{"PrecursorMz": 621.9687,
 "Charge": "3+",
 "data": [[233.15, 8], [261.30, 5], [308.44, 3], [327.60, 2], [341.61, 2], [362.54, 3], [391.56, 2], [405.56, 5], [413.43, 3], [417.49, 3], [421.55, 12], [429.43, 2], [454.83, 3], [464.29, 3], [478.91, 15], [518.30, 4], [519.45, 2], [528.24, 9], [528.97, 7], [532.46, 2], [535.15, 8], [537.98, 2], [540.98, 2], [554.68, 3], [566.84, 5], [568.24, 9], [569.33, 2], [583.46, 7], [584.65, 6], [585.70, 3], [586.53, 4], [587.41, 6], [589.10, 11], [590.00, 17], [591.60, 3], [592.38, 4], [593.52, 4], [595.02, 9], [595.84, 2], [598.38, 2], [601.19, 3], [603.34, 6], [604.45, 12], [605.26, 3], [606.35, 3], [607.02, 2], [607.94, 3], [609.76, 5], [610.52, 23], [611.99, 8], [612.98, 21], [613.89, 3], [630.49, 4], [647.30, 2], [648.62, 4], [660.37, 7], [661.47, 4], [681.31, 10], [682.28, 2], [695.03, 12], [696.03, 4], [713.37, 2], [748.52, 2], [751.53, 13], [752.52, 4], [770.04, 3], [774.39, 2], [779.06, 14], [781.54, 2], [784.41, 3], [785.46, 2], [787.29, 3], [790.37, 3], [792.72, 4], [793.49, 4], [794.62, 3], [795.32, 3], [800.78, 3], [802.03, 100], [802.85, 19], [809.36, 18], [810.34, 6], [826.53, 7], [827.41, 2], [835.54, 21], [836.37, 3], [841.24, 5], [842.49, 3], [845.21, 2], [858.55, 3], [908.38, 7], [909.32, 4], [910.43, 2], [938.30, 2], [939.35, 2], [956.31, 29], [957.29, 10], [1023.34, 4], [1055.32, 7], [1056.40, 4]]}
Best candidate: GHIMEIQVN[+0.9840]GGNSIHEK (high)
Precursor error: -5.5 ppm
Bonds covered: 9 of 16
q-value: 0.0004
Source protein: Ribosomal protein L3 (BEMITA_LOCUS11336, A0A9P0AJ42)
Protein positions: 179-195
Species: Bemisia tabaci
Observed mass: 1862.884 Da
Order not shown by the fragments: G1-H2, G11-K17
Matched peaks: 421.55: y8²⁺, 478.91: y9²⁺, 528.24: y10²⁺, 568.24: b5, 681.31: b6, 682.28: b6 13C, 713.37: y13²⁺, 779.06: y14²⁺, 784.41: y7, 809.36: b7, 810.34: b7 13C, 835.54: y15²⁺, 908.38: b8, 909.32: b8 13C, 956.31: y9, 957.29: y9 13C

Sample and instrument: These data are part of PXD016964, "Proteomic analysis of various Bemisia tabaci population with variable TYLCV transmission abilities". Taxonomy: Bemisia tabaci. Whole-body proteomes of nine laboratory-reared whitefly populations from two cryptic species (MEAM1 and MED) differing in their ability to transmit Tomato yellow leaf curl virus were compared. The aim was to find insect and bacterial symbiont proteins associated with efficient virus transmission, with three biological and three technical replicates per population. Sample details: material: whole adult insects; medium: cotton seedlings. Proteolytic enzyme: trypsin. Measured on LTQ Orbitrap Velos. Low-resolution MS/MS; allow 0.5 m/z on fragment masses.